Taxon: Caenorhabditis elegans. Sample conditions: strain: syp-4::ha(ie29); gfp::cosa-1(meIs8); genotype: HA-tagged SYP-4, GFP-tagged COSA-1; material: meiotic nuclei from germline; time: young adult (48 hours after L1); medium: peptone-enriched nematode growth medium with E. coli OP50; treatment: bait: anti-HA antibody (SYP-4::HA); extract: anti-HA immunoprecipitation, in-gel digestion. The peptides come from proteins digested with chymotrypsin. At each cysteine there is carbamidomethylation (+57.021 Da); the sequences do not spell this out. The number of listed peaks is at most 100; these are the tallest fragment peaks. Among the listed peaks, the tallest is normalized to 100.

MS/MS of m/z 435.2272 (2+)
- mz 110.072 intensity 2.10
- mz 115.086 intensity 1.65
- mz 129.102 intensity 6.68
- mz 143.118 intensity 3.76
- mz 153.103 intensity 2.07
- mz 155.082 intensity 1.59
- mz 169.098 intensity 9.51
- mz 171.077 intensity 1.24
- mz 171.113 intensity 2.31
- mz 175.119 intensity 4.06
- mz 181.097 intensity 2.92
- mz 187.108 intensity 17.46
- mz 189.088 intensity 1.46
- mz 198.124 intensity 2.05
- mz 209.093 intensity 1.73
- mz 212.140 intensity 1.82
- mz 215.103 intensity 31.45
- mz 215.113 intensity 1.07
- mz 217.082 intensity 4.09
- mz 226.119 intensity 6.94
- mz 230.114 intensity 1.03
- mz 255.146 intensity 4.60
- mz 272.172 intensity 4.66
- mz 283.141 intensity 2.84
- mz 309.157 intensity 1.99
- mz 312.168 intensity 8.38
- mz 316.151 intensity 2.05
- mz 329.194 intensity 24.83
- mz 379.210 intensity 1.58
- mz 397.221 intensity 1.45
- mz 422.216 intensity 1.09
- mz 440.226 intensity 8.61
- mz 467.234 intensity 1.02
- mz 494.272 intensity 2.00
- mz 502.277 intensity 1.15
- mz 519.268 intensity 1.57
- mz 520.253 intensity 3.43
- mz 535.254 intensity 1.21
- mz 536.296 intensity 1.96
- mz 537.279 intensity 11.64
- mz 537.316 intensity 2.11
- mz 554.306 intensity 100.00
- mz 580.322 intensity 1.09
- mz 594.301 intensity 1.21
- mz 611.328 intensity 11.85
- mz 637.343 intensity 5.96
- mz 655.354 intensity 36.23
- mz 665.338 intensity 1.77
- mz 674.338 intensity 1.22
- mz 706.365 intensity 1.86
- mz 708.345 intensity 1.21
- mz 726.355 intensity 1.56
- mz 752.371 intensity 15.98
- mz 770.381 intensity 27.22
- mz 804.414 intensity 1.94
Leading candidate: VDTPQGPR
Confidence: 99%
PTMs: none; Elemental formula: C36H60N12O13; Mass error: -0.5 ppm; Explained intensity: 80%; Backbone bonds with an ion: 6 of 7; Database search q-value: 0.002; From protein: Large ribosomal subunit protein uL3 (rpl-3, P50880); Organism: Caenorhabditis elegans; Measured neutral mass: 868.440 Da; Cleavage: one end was not made by the enzyme
Peak annotations:
int. GP: 155.082
y(1): 175.119
a(2): 187.108
int. DT-CO: 189.088
int. PQ-CO: 198.124
b(2): 215.103
int. DT: 217.082
int. PQ: 226.119
y(2)-NH3: 255.146
y(2): 272.172
int. PQG: 283.141
y(3)-NH3: 312.168
b(3): 316.151
y(3): 329.194
y(4)-NH3: 440.226
y(5)-NH3: 537.279
y(5): 554.306
y(6)-H2O: 637.343
y(6): 655.354
y(7)-H2O: 752.371
y(7): 770.381